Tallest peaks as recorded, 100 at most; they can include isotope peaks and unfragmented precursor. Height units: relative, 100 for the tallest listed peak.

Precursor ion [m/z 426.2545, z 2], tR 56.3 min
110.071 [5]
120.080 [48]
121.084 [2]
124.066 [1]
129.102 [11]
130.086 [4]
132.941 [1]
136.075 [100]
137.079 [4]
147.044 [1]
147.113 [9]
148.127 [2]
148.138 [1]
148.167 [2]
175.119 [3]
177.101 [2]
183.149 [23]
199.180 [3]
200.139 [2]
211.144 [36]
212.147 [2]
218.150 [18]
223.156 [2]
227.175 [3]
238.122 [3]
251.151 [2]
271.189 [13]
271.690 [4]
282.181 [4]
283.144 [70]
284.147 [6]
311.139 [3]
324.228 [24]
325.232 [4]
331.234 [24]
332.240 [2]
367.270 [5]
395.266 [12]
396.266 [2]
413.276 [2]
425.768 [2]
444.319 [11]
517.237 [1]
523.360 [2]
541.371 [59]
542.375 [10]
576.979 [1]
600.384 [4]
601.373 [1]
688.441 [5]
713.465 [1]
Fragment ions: 147.113 y1, 218.150 y2, 331.234 y3, 444.319 y4, 541.371 y5, 271.189 y5^2+, 688.441 y6, 311.139 b2, 129.102 y1-H2O, 130.086 y1-NH3, 200.139 y2-H2O, 283.144 a2, 183.149 internal PL-CO, 199.180 internal LL-CO, 211.144 internal PL, 227.175 internal LL, 324.228 internal PLL, 395.266 internal PLLA, 120.080 imm(F), 136.075 imm(Y), 121.084 imm(F) isotope, 137.079 imm(Y) isotope, 212.147 internal PL isotope, 271.690 y5^2+ isotope, 284.147 a2 isotope, 325.232 internal PLL isotope, 332.240 y3 isotope, 396.266 internal PLLA isotope, 542.375 y5 isotope
Possible peptides:
- YFPLLAK, probability 99%
Chemical formula: C44H66N8O9
Calculated mass: 850.4953 Da
Error: -1.0 ppm
Bonds covered: 6 of 6
Species: Homo sapiens
Neutral mass: 850.494 Da
Stretches of unproven order: none

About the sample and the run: In terms of species, the sample is from Homo sapiens. Recorded for this sample: strain: HaCaT; material: keratinocyte cell lysate; medium: DMEM with 10% fetal bovine serum. Proteins were subjected to digestion with trypsin. Instrument: Orbitrap Fusion (fragmentation by HCD).